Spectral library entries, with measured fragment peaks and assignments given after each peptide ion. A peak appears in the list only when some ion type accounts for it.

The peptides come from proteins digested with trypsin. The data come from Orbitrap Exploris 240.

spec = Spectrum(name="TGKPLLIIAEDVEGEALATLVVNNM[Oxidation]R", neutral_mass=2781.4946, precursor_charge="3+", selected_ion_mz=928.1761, mz=[157.1334, 173.0922, 175.1191, 183.1492, 185.1286, 186.1234, 187.0717, 201.0868, 211.1443, 229.1186, 258.1083, 268.1652, 286.1765, 287.1714, 298.1034, 316.1136, 324.2275, 340.2608, 344.1463, 415.1830, 429.1978, 436.1975, 437.3126, 486.2411, 497.3100, 550.2401, 550.3936, 576.3370, 576.8401, 585.3091, 610.3931, 625.8707, 649.3084, 684.3788, 690.3922, 718.9035, 723.4752, 748.3766, 783.4254, 797.4643, 818.9414, 836.5570, 861.4606, 898.5104, 907.5991, 962.5095, 969.5479, 1015.5405, 1033.5448, 1036.6423, 1082.6368, 1146.6276, 1151.6619, 1217.6677, 1250.7384, 1379.7874, 1403.7363, 1404.7419, 1532.7710, 1565.8491, 1636.8831], intensity=[7, 6, 17, 12, 13, 10, 12, 10, 9, 7, 13, 8, 8, 10, 9, 15, 19, 6, 8, 10, 10, 15, 14, 18, 8, 37, 6, 10, 14, 42, 28, 9, 69, 56, 7, 8, 48, 100, 15, 31, 18, 34, 47, 57, 19, 75, 55, 15, 65, 7, 23, 28, 22, 14, 19, 16, 7, 10, 8, 10, 10], label=["internal IA-28", "internal AT", "y1", "internal PL-28", "internal IA", "internal GK", "internal EG", "internal AE", "internal PL", "internal VE", "internal GEA", "internal LAT-18", "internal LAT", "b3", "internal AED-18", "internal AED", "internal PLL", "internal LLI", "internal EDV", "internal AEDV", "internal IAED", "y3", "internal PLLI", "y4-64", "b5", "y4", "internal PLLII", "b11^2", "b11^2 isotope", "y5-64", "b6", "b12^2", "y5", "y6-64", "b13^2", "b14^2", "b7", "y6", "b15^2", "y7-64", "b16^2", "b8", "y7", "y8-64", "b9", "y8", "y9-64", "y9-18", "y9", "b10", "y10-64", "y10", "b11", "y11", "b12", "b13", "y13", "y13 isotope", "y14", "b15", "b16"])
Assignment confidence: 99%

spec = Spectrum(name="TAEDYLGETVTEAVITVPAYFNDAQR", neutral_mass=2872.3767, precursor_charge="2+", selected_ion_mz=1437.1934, mz=[173.0919, 175.1188, 302.1347, 316.1139, 374.2144, 392.1815, 399.1512, 401.2030, 417.1613, 489.2394, 552.2288, 562.2142, 580.2249, 586.2586, 603.2825, 665.3141, 675.2981, 693.3085, 732.3203, 750.3490, 851.3773, 861.3591, 879.3713, 913.4145, 962.4090, 980.4191, 984.4527, 1061.4778, 1064.4766, 1079.4878, 1081.5055, 1162.5254, 1180.5731, 1281.6215, 1291.5668, 1309.5797, 1362.6078, 1380.6147, 1394.7062, 1461.6786, 1479.6823, 1493.7742, 1564.8124, 1693.8536, 1794.9020, 1893.9692, 1995.0181, 2181.0847], intensity=[1, 3, 2, 1, 10, 1, 1, 1, 3, 2, 2, 3, 4, 1, 3, 1, 4, 5, 2, 6, 1, 4, 5, 3, 8, 4, 2, 7, 4, 3, 100, 3, 16, 29, 2, 1, 3, 3, 27, 2, 2, 11, 10, 5, 12, 4, 5, 4], label=["b2", "y1", "b3", "internal AED", "y3", "internal DYL", "b4-18", "internal LGET", "b4", "y4", "a5", "b5-18", "b5", "y5-17", "y5", "a6", "b6-18", "b6", "b7-18", "y6", "a8", "b8-18", "b8", "y7", "b9-18", "b9", "y8", "b10-18", "y9-17", "b10", "y9", "b11-18", "y10", "y11", "b12-18", "b12", "b13-18", "b13", "y12", "b14-18", "b14", "y13", "y14", "y15", "y16", "y17", "y18", "y20"])
Assignment confidence: 99%